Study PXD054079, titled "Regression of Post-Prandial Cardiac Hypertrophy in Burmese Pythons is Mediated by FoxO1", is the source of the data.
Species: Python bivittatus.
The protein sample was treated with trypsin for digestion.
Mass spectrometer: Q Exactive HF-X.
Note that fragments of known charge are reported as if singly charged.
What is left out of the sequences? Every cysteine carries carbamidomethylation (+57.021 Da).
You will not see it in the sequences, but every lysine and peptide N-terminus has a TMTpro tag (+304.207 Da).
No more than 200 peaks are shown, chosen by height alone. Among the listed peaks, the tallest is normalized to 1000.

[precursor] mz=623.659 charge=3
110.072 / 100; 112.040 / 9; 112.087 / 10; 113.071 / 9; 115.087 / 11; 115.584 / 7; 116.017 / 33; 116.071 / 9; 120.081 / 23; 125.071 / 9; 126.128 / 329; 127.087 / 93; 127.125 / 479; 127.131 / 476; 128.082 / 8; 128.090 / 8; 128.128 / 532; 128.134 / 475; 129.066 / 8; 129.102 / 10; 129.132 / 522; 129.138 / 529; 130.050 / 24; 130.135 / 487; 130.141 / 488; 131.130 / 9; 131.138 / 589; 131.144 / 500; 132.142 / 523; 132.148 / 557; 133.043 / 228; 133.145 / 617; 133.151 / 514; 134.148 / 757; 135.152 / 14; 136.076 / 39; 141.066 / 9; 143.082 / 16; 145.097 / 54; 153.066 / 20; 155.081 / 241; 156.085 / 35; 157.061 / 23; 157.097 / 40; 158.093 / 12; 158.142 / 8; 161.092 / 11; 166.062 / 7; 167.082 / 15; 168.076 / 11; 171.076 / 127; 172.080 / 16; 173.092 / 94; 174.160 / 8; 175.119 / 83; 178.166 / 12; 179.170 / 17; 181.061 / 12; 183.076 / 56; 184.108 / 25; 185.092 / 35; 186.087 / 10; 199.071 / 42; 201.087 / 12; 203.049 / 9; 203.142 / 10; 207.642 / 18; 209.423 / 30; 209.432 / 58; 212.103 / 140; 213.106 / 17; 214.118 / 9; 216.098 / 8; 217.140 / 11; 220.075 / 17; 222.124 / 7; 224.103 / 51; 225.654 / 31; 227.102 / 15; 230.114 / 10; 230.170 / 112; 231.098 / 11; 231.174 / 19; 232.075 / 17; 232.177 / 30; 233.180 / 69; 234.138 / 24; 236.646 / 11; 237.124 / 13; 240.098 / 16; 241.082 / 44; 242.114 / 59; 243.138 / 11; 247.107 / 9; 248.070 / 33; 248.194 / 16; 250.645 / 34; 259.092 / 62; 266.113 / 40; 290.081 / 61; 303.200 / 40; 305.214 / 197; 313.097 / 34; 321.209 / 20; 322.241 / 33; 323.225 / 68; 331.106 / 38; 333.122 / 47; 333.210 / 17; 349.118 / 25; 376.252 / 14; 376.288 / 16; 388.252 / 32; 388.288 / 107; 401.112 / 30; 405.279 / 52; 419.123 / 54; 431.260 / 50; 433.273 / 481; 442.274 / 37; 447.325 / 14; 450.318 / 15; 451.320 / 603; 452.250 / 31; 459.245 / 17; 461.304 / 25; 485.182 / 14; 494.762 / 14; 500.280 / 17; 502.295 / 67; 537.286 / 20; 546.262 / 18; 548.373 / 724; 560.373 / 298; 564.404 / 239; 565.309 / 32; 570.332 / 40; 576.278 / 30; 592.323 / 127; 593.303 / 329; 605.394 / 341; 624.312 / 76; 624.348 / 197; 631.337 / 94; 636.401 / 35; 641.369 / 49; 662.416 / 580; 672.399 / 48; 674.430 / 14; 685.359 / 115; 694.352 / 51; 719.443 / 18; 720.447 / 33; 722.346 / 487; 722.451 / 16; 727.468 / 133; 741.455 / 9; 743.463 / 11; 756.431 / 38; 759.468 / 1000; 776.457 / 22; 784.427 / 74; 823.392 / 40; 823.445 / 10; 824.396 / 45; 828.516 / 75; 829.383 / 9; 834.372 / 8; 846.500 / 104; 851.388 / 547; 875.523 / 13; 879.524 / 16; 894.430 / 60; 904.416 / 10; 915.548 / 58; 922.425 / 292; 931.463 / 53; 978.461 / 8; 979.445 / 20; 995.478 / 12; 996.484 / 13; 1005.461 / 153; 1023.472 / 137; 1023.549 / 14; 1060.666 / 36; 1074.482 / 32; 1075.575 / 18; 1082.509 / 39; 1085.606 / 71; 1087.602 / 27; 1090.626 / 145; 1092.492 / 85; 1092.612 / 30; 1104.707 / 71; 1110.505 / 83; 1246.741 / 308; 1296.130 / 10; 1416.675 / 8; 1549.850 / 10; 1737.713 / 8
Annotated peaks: 126.128: tag reporter, 127.087: int. PG-CO, 127.125: tag reporter, 127.131: tag reporter, 128.128: tag reporter, 128.134: tag reporter, 129.132: tag reporter, 129.138: tag reporter, 130.135: tag reporter, 130.141: tag reporter, 131.138: tag reporter, 131.144: tag reporter, 132.142: tag reporter, 132.148: tag reporter, 133.043: imm C(cam), 133.145: tag reporter, 133.151: tag reporter, 134.148: tag reporter, 135.152: tag reporter, 145.097: int. AT-CO, 155.081: int. PG, 156.085: int. PG 13C, 157.097: int. SP-CO, 167.082: int. SP-H2O, 173.092: int. AT, 183.076: int. EA-H2O, 185.092: int. SP, 201.087: int. EA, 212.103: int. PGG, 213.106: int. PGG 13C, 224.103: int. SPG-H2O, 231.098: int. EE-CO, 241.082: int. EE-H2O, 242.114: int. SPG, 259.092: int. EE, 290.081: int. CE, 303.200: y3(2+), 305.214: whole tag, 401.112: int. CEE-H2O, 405.279: a1, 419.123: int. CEE, 433.273: b1, 451.320: y1, 548.373: y2, 565.309: a2, 576.278: b2-NH3, 593.303: b2, 605.394: y3, 662.416: y4, 694.352: a3, 722.346: b3, 759.468: y5, 823.392: a4, 846.500: y6, 851.388: b4, 894.430: a5, 904.416: b5-H2O, 922.425: b5, 995.478: a6, 996.484: a6 13C, 1005.461: b6-H2O, 1023.472: b6, 1082.509: a7, 1092.492: b7-H2O, 1110.505: b7
Sequence: QCEEATSPGGPK
Match confidence: 0.99
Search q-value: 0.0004
Source protein: Protein phosphatase methylesterase 1 (PPME1, A0A9F2WB33)
Position in protein: 237-248
Taxon: Python bivittatus
Observed mass: 1867.955 Da
Residues whose order the peaks leave open: none